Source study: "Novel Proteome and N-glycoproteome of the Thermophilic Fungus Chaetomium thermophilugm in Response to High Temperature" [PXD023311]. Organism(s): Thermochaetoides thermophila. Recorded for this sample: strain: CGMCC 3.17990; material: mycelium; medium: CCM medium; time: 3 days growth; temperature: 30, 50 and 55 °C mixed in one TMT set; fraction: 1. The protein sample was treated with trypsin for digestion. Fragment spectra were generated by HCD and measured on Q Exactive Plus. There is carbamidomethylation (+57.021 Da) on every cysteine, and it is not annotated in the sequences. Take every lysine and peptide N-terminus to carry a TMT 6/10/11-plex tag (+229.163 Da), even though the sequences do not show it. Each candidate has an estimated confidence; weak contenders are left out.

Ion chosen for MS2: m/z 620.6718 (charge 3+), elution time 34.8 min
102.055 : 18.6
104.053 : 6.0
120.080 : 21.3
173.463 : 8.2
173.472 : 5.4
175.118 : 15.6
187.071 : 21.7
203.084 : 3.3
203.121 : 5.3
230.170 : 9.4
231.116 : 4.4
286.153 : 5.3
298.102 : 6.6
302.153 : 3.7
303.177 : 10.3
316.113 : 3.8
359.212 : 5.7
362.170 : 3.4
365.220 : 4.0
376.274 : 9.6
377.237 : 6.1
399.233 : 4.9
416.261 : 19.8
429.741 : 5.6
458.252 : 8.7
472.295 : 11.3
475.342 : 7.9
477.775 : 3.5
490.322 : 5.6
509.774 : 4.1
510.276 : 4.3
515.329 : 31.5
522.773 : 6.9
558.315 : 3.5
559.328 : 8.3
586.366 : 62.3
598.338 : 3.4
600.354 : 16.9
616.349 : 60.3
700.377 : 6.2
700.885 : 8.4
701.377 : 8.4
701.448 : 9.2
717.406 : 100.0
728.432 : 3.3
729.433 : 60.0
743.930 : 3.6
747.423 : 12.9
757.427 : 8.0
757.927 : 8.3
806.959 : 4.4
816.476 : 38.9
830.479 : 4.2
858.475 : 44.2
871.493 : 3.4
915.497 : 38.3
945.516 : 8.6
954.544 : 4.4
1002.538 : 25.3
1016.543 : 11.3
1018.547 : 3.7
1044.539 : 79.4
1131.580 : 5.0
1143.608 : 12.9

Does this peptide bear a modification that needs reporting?
No, none to report.

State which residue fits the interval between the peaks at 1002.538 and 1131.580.
The interval measures 129.042 and matches glutamate (E), residue mass 129.043.

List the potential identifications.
{"EISGLEGEVMAVLQR": "almost certain, 99%"}

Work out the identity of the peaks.
m/z 717.406: y6
m/z 1044.539: b8
m/z 586.366: y5
m/z 616.349: b4
m/z 729.433: b5
m/z 858.475: b6
m/z 816.476: y7
m/z 915.497: b7
m/z 515.329: y4
m/z 1002.538: y9
m/z 187.071: int EG
m/z 416.261: y3
m/z 102.055: E immonium
m/z 175.118: y1
m/z 1143.608: b9
m/z 472.295: b2
m/z 1016.543: a8
m/z 303.177: y2
m/z 230.170: tag ion
m/z 945.516: y8
m/z 559.328: b3
m/z 298.102: int EGE-H2O
m/z 700.377: y6-NH3
m/z 104.053: M immonium
m/z 359.212: b1
m/z 203.121: int VM-CO
m/z 286.153: y2-NH3
m/z 1131.580: y10
m/z 399.233: y3-NH3
m/z 231.116: int VM
m/z 830.479: a6
m/z 316.113: int EGE
m/z 302.153: int VMA
m/z 598.338: b4-H2O
m/z 203.084: int MA

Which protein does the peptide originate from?
E3 ubiquitin-protein ligase CHIP (CTHT_0036200, G0S7A9, Chaetomium thermophilum), residues 135 to 149.

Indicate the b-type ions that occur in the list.
b1, b2, b3, b4, b5, b6, b7, b8 and b9.